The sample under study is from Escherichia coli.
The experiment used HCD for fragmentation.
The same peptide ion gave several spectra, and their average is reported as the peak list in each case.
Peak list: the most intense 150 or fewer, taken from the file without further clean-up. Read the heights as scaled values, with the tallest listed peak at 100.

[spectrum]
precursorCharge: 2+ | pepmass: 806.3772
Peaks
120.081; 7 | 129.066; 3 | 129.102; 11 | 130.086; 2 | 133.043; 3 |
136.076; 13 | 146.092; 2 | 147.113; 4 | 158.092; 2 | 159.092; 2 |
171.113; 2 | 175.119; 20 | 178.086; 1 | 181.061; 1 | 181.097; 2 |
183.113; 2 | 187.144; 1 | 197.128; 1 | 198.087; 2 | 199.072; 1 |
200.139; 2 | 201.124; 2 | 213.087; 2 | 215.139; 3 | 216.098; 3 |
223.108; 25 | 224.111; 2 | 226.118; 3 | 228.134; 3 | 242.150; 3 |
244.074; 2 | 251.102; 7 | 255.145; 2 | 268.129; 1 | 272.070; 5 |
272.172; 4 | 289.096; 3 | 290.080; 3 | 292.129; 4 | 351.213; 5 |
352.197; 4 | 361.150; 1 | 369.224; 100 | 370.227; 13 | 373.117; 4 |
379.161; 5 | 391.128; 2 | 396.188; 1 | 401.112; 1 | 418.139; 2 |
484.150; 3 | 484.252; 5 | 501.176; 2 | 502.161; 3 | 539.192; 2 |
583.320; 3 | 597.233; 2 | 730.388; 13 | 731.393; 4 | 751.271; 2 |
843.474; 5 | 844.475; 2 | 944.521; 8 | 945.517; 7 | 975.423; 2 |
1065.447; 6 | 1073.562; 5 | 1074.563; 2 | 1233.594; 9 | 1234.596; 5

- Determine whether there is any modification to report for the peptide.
  Affirmative: carbamidomethylation on C4.

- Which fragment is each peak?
  175.12: y1 +R, 272.17: y2 +P, 369.22: y3 +P, 484.25: y4 +D, 583.32: y5 +V, 730.39: y6 +F, 843.47: y7 +I, 944.52: y8 +T, 1073.56: y9 +E, 1233.59: y10 +C[+57.0215], 251.10: b2 +SY, 379.16: b3 +Q, 539.19: b4 +C[+57.0215], 158.09: y1-NH3, 255.15: y2-NH3, 351.21: y3-H2O, 352.20: y3-NH3, 361.15: b3-H2O, 751.27: b6-H2O, 223.11: a2, 187.14: internal TI-CO, 197.13: internal TI-H2O, 213.09: internal DP, 215.14: internal TI, 272.07: internal C[+57.0215]E-H2O, 289.10: internal QC[+57.0215], 290.08: internal C[+57.0215]E, 292.13: internal YQ, 373.12: internal C[+57.0215]ET-H2O, 391.13: internal C[+57.0215]ET, 418.14: internal QC[+57.0215]E, 120.08: immonium F, 133.04: immonium C(cam), 136.08: immonium Y, 224.11: a2 iso1, 370.23: y3 iso1, 731.39: y6 iso1, 844.48: y7 iso1, 945.52: y8 iso1, 1074.56: y9 iso1, 1234.60: y10 iso1

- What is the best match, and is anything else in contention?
  SYQC[+57.0215]ETIFVDPPR
Match probability: 0.99
Next best: n/a